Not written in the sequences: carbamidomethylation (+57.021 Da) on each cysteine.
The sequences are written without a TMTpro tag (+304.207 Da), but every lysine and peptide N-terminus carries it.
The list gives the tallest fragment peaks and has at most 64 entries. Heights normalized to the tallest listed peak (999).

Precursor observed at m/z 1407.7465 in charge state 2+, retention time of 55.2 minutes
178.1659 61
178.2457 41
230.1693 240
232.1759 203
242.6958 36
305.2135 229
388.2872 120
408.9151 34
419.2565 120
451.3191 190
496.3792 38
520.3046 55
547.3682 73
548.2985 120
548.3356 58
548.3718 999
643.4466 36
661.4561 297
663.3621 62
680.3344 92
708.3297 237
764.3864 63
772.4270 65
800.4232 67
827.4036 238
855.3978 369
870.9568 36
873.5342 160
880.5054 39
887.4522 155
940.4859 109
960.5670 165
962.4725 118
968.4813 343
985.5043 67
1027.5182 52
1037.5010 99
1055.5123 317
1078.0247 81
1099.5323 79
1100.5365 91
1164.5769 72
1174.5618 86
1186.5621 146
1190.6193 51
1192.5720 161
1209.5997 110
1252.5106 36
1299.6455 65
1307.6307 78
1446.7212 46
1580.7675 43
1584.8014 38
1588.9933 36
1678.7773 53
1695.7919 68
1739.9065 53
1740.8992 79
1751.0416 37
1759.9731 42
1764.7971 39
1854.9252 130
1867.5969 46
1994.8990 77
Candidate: NECFLSHKDDSPDLPK - 99%
Matched intensity: 69%; Bond coverage: 14 of 15; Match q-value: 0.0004; From protein: Albumin (ALB, P02769); Position in protein: 123-138; Organism: Bos taurus; Neutral mass: 2813.478 Da
Fragment assignments:
m/z 451.3191: y1
m/z 548.3718: y2
m/z 661.4561: y3
m/z 873.5342: y5
m/z 960.5670: y6
m/z 1190.6193: y8
m/z 1759.9731: y10
m/z 419.2565: b1
m/z 548.2985: b2
m/z 708.3297: b3
m/z 855.3978: b4
m/z 968.4813: b5
m/z 1055.5123: b6
m/z 1192.5720: b7
m/z 1739.9065: b9
m/z 1854.9252: b10
m/z 643.4466: y3-H2O
m/z 1037.5010: b6-H2O
m/z 1174.5618: b7-H2O
m/z 962.4725: b11-H2O^2
m/z 520.3046: a2
m/z 680.3344: a3
m/z 827.4036: a4
m/z 940.4859: a5
m/z 1027.5182: a6
m/z 1164.5769: a7
m/z 548.3356: int. KD
m/z 663.3621: int. KDD
m/z 772.4270: int. SHKD
m/z 800.4232: int. HKDD
m/z 305.2135: tag ion
m/z 1740.8992: b9 13C

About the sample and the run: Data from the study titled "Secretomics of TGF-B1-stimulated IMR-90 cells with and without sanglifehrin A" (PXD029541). The origin of the sample is Homo sapiens. Proteins were proteolysed with trypsin.